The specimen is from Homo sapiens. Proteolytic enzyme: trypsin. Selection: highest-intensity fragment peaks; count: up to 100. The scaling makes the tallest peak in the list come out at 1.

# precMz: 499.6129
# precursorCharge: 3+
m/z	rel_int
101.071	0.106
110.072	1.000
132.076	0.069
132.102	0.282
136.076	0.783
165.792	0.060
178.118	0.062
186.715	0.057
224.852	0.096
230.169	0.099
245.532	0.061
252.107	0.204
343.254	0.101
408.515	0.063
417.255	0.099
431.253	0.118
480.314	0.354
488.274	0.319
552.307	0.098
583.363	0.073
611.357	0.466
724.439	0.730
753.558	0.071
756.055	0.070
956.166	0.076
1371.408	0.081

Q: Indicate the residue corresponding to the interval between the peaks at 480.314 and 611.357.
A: The distance between the peaks is 131.043, which fits the residue mass of methionine (M), 131.040.

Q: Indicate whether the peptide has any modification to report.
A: Yes. To be listed: a TMT 6/10/11-plex tag on the N-terminus.

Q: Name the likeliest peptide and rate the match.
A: (tmt)-LHMLHNQYVL (confidence 0.99)

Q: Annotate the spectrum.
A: imm Q 101.071 | imm H 110.072 | y1 132.102 | imm Y 136.076 | whole tag 230.169 | b1 343.254 | b5++ 431.253 | b2 480.314 | b6++ 488.274 | b7++ 552.307 | a3 583.363 | b3 611.357 | b4 724.439

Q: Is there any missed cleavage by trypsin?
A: None present.